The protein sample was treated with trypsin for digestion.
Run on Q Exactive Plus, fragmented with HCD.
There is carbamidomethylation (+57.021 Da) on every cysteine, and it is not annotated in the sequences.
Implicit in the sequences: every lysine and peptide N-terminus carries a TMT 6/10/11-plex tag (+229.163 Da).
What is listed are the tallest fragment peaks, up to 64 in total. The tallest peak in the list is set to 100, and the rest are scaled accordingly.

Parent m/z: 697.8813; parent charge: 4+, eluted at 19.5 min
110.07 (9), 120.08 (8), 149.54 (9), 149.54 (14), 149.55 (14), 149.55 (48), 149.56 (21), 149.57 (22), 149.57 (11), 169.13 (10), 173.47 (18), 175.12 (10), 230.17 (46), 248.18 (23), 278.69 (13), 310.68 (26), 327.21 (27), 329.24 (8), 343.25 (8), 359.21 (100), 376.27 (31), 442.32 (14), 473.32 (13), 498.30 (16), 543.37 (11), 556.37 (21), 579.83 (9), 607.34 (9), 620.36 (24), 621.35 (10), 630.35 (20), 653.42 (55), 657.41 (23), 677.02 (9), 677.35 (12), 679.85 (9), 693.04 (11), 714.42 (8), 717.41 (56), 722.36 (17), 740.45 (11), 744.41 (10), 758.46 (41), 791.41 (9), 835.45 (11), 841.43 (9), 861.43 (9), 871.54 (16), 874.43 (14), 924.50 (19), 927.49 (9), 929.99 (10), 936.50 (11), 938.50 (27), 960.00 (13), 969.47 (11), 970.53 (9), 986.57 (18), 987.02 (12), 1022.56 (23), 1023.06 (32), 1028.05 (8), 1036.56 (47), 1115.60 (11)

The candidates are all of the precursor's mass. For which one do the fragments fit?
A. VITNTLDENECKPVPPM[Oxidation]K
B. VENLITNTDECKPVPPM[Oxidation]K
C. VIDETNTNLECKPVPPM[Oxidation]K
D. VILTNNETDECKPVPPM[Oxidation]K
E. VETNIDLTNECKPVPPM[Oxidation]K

Answer A: VITNTLDENECKPVPPM[Oxidation]K. Looking at matched b and y ions, we get 16 for A, 9 for B, 10 for C, 10 for D and 10 for E.

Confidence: very strong, 99%
Labelled peaks: 376.27 -> y1+, 620.36 -> y3+, 310.68 -> y3++, 717.41 -> y4+, 359.21 -> y4++, 329.24 -> b1+, 442.32 -> b2+, 543.37 -> b3+, 657.41 -> b4+, 758.46 -> b5+, 871.54 -> b6+, 986.57 -> b7+, 1115.60 -> b8+, 938.50 -> b12++, 987.02 -> b13++, 1036.56 -> b14++, 556.37 -> y3-CH4SO+, 278.69 -> y3-CH4SO++, 653.42 -> y4-CH4SO+, 327.21 -> y4-CH4SO++, 740.45 -> b5-H2O+, 929.99 -> b12-NH3++, 1028.05 -> b14-NH3++, 714.42 -> internal CKPV, 230.17 -> whole tag